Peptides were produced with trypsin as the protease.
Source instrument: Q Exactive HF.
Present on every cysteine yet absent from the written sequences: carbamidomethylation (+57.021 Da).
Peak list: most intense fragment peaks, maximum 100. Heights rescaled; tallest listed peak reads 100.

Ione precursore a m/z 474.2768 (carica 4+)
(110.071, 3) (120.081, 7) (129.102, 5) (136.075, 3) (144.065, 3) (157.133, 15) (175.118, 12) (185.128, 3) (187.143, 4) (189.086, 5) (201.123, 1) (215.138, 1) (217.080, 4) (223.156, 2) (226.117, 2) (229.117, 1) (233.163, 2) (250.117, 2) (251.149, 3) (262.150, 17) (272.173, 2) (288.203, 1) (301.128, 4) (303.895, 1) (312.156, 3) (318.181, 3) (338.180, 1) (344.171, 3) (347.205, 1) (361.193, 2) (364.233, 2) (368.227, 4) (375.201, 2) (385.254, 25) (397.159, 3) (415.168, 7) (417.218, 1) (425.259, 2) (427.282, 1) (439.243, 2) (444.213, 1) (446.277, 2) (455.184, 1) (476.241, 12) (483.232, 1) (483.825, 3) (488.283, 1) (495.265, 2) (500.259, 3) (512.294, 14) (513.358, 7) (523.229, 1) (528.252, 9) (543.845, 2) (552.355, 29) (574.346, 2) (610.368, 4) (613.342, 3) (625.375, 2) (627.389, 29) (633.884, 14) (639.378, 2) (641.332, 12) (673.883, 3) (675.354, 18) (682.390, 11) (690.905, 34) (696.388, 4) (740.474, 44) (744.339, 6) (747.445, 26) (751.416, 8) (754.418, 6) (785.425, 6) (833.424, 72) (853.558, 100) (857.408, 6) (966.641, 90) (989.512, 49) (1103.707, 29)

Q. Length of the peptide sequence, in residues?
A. Residue count: 16.

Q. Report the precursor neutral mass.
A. Multiplying (m/z − 1.00728) by 4 gives a neutral mass of 1893.078 Da.

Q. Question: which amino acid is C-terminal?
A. Residue: arginine (R).

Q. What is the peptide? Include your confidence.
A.
- ALDTLNYHLLLNKPIR (0.99)

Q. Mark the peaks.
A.
mz,ion
110.07,immonium H
136.08,immonium Y
157.13,a(2)
175.12,y(1)
185.13,b(2)
187.14,int(TL-CO)
189.09,int(DT-CO)
201.12,int(LD-CO)
215.14,int(TL)
217.08,int(DT)
223.16,int(HL-CO)
229.12,int(LD)
251.15,int(HL)
288.20,y(2)
301.13,int(YH)
364.23,int(HLL)
368.23,y(3)-NH3
385.25,y(3)
415.17,int(NYH)
427.28,y(7) 2+
483.83,y(8) 2+
528.25,int(LNYH)
543.85,y(9)-NH3 2+
552.36,y(9) 2+
610.37,y(5)-NH3
625.38,y(10)-NH3 2+
627.39,y(5)
633.88,y(10) 2+
682.39,y(11)-NH3 2+
690.91,y(11) 2+
740.47,y(6)
747.45,y(12) 2+
853.56,y(7)
966.64,y(8)
1103.71,y(9)

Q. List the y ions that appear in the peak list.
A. y1, y2, y3, y5, y6, y7, y8, y9, y10, y11 and y12.

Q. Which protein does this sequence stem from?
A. Polyadenylate-binding protein (PPAR00522_LOCUS1012, A0A7S0UN68, Polytomella parva), residues 98 to 113; number of other genes with the same peptide: 3.

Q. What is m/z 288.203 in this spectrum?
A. Peak m/z 288.203 -> y(2): the last 2 residues (IR), charge 1+.